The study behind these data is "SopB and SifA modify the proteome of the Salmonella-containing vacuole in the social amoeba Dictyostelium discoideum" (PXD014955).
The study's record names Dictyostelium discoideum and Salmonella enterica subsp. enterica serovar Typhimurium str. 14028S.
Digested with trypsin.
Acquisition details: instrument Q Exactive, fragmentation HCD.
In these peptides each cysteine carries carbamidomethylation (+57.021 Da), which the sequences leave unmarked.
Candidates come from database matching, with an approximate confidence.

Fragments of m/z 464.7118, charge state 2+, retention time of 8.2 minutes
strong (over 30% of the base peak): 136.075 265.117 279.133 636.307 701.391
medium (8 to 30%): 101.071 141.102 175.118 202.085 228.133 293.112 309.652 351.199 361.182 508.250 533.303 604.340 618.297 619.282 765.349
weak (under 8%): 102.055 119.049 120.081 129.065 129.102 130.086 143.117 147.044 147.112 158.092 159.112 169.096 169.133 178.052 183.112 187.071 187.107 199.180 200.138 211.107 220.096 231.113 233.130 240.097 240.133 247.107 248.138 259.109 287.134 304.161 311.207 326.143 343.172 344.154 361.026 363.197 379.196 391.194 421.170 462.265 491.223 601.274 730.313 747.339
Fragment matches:
- y1, 175.12
- y2, 304.16
- y3, 361.18
- y4, 508.25
- y5, 636.31
- y6, 765.35
- b2, 293.11
- b3, 421.17
- y1-NH3, 158.09
- y2-NH3, 287.13
- y3-H2O, 343.17
- y3-NH3, 344.15
- y4-NH3, 491.22
- y5-H2O, 618.30
- y5-NH3, 619.28
- y5-H2O++, 309.65
- y6-H2O, 747.34
- a2, 265.12
- internal GE, 187.07
- imm. Q, 101.07
- imm. E, 102.06
- imm. F, 120.08
- imm. Y, 136.08
Hits:
* YEQFGER | 0.99
PTMs: none | Precursor error: +0.4 ppm | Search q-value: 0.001 | From protein: Transmembrane protein (DDB_G0278699, Q54XY5) | Organism: Dictyostelium discoideum | Observed mass: 927.409 Da
Probable co-eluting peptide: LNPAAVSTR (2+, m/z 464.76): b2 228.13, y3 363.20, y4 462.27, y5 533.30, y6 604.34, y7 701.39